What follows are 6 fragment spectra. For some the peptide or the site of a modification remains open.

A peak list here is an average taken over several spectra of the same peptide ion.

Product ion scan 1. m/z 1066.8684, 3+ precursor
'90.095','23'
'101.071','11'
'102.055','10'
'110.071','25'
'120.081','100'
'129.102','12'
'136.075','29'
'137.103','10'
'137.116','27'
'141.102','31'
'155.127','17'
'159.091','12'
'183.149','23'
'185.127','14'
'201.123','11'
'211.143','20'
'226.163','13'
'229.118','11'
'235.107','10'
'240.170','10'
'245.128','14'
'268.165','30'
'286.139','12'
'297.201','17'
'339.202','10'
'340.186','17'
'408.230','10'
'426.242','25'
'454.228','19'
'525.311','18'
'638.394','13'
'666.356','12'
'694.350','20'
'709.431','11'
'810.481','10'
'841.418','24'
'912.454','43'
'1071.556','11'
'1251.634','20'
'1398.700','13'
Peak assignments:
* 102.055 = imm E
* 110.071 = imm H
* 120.081 = imm F
* 137.116 = y1-H2O
* 155.127 = y1
* 183.149 = int(PL-CO)
* 185.127 = int(AL)
* 201.123 = a2
* 211.143 = int(PL)
* 226.163 = y2
* 229.118 = b2
* 245.128 = int(FP)
* 268.165 = int(PAV)
* 286.139 = b3
* 297.201 = y3
* 339.202 = int(PAVA)
* 340.186 = int(PLE)
* 408.230 = y4-H2O
* 426.242 = y4
* 454.228 = int(PAVAD)
* 525.311 = y5
* 638.394 = y6
* 666.356 = a7
* 694.350 = b7
* 709.431 = y7
* 810.481 = y8
* 841.418 = b8
* 912.454 = b9
* 1071.556 = y10
* 1251.634 = b12
* 1398.700 = b13
Peptide: LDGASLHFAPLEFPAVADFEC(cam)TTALVEAAK(+8) - very high, 99%

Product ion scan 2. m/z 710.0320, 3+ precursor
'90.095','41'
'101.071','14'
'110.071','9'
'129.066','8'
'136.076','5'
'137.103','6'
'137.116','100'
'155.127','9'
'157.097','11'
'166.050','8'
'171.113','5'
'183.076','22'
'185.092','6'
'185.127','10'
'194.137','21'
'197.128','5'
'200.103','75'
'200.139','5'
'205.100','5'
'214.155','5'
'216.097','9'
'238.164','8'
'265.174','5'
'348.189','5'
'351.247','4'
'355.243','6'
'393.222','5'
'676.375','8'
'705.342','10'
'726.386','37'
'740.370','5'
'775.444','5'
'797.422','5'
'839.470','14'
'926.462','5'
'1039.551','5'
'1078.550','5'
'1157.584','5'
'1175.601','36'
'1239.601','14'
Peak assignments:
* 101.071 = imm Q
* 110.071 = imm H
* 183.076 = b2-NH3
* 200.103 = b2
* 726.386 = b15-H2O++
Peptide: AQVAQIAGK(ox)PSSEVSM(ox)IHAR(ox) - low, 60% or other - low, 40%

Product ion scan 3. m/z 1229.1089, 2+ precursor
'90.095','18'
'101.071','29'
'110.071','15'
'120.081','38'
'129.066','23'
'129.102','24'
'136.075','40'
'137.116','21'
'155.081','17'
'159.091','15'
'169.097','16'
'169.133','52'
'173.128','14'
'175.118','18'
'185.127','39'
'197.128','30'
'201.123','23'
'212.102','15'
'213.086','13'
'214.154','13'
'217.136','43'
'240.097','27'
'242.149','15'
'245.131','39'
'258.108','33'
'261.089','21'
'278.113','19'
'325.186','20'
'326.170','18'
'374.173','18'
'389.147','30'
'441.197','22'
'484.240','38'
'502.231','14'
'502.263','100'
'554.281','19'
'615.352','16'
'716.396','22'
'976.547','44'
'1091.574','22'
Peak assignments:
* 101.071 = imm Q
* 120.081 = imm F
* 136.075 = imm Y
* 217.136 = a2
* 245.131 = b2
* 374.173 = b3
* 389.147 = int(MEQ)
* 484.240 = b4-H2O
* 502.231 = b4
Peptide: LMEQITTSDELIDF(deam)LTLPGYR(cit) - low, 55% or other - low, 45%

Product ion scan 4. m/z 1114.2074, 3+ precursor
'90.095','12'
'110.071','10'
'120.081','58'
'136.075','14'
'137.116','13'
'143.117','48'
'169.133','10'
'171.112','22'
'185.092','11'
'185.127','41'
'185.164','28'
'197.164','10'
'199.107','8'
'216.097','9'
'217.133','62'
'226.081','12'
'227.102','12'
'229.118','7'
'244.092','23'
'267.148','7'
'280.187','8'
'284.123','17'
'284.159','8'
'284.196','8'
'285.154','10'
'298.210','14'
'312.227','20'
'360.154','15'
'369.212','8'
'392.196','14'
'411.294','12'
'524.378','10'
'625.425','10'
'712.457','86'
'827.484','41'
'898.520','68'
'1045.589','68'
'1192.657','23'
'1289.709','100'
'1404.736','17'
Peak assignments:
* 120.081 = imm F
* 143.117 = a2
* 171.112 = b2
* 267.148 = b3-H2O
* 284.123 = int(PDA)
* 284.196 = int(AVI)
* 285.154 = b3
* 360.154 = int(DPF)
* 392.196 = int(PFF)
* 1289.709 = y23++
Peptide: GINESDM(ox)VLMPDAST(carb)AVIDPFFADSTLIIR(carb) - very low, 30% or GINESDMVLM(ox)PDAST(carb)AVIDPFFADSTLIIR(carb) - very low, 20% or NIRIHAFNEEGM(ox)EPYPHGWDVWSNGIKK - very low, 5% or other - low, 45%

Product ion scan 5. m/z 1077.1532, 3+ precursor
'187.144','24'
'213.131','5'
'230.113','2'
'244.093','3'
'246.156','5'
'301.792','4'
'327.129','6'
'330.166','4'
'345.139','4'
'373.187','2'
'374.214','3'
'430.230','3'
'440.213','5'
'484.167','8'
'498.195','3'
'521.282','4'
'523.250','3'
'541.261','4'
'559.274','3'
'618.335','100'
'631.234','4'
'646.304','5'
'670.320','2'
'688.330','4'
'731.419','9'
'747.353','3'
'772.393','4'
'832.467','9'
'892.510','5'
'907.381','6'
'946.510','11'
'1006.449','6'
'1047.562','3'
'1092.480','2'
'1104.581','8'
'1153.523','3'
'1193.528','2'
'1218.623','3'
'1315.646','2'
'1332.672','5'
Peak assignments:
* 230.113 = b3
* 244.093 = int(DGA)
* 246.156 = y2
* 345.139 = int(DGAT)
* 373.187 = int(PFQ)
* 374.214 = y3
* 430.230 = int(TNTI)
* 521.282 = y4
* 618.335 = y5
* 731.419 = y6
* 832.467 = y7
* 946.510 = y8
* 1047.562 = y9
* 1104.581 = y10
* 1218.623 = y11
* 1315.646 = y12-NH3
* 1332.672 = y12
Peptide: TGAALT(ph)LDGATFSSET(ph)TLNNGTNTIPFQAR - very low, 15% or TGAALT(ph)LDGATFSS(ph)ETTLNNGTNTIPFQAR - very low, 10% or TGAALT(ph)LDGAT(ph)FSSETTLNNGTNTIPFQAR - very low, 10% or TGAALT(ph)LDGATFS(ph)SETTLNNGTNTIPFQAR - very low, 10% or other - low, 55%
The site of the modification is ambiguous.

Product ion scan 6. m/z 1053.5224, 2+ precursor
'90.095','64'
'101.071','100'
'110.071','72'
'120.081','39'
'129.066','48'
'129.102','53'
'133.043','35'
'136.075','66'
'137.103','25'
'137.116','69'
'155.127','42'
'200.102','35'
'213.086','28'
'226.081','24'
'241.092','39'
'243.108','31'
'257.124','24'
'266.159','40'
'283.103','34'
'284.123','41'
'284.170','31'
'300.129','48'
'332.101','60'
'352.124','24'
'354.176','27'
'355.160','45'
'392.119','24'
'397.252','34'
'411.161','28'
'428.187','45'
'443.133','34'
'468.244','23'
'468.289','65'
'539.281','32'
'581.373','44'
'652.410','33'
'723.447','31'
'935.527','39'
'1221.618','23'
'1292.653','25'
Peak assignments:
* 101.071 = a2
* 129.066 = b2
* 133.043 = imm C(cam)
* 137.116 = y1-H2O
* 155.127 = y1
* 200.102 = int(AQ)
* 213.086 = int(PD)
* 243.108 = int(QN)
* 257.124 = b3
* 266.159 = y2-H2O
* 284.123 = int(PDA)
* 284.170 = y2
* 300.129 = int(QNG)
* 332.101 = int(NGC(cam))
* 355.160 = int(PDAA)
* 397.252 = y3
* 411.161 = b5-NH3
* 428.187 = b5
* 468.244 = int(PDAAL)
* 468.289 = y4
* 539.281 = int(PDAALA)
* 581.373 = y5
* 652.410 = y6
* 723.447 = y7
* 935.527 = y9
* 1221.618 = y12
* 1292.653 = y13
Peptide: GAQNGC(cam)IIAGDNPDAALALEK(+8) - very high, 99%

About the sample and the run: The sample is from Escherichia coli. Tandem mass spectra were obtained by HCD.